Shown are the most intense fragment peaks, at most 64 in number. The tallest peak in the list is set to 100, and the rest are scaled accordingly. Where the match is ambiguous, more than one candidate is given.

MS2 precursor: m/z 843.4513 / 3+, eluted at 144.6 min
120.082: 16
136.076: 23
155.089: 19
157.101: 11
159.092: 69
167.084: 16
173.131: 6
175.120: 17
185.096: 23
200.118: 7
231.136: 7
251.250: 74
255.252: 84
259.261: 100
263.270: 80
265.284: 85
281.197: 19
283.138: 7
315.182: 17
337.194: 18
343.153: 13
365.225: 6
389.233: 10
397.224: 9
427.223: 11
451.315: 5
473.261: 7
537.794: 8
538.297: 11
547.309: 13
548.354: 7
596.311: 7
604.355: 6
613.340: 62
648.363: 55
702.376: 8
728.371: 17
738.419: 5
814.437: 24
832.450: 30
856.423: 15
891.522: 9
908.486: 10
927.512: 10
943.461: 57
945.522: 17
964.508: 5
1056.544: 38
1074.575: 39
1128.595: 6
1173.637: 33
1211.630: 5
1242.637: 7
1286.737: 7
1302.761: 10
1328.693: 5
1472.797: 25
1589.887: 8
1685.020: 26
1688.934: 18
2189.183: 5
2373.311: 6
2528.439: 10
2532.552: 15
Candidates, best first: {"(+304.21)-QGGTPSLEVLWLSQDPAAQAR": "99%"}
Mods: a TMTpro tag on the N-terminus | Elemental formula: C105[13C]7H179N29[15N]2O35 | Precursor error: -1.4 ppm | Intensity explained: 39% | Bond coverage: 13 of 20 | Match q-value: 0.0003 | Residues whose order the peaks leave open: Q1-G3, P5-S6, P16-A20
Peaks accounted for: 159.092 -> Imm-W | 175.120 -> y1 | 473.261 -> b2-NH3 | 547.309 -> b3 | 596.311 -> y6-NH3 | 613.340 -> y6 | 648.363 -> b4 | 728.371 -> y7 | 814.437 -> b6-H2O | 832.450 -> b6 | 856.423 -> y8 | 927.512 -> b7-H2O | 943.461 -> y9 | 945.522 -> b7 | 1056.544 -> y10 | 1074.575 -> b8 | 1173.637 -> b9 | 1242.637 -> y11 | 1286.737 -> b10 | 1472.797 -> b11

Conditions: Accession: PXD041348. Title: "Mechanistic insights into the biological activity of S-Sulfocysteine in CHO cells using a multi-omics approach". The biological source of the sample is Cricetulus griseus. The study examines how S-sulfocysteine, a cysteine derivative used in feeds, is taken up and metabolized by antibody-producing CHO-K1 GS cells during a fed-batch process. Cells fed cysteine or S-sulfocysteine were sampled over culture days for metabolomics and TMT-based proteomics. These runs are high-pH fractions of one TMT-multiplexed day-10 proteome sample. The proteins underwent trypsin digestion. The experiment used timsTOF Pro as its mass spectrometer.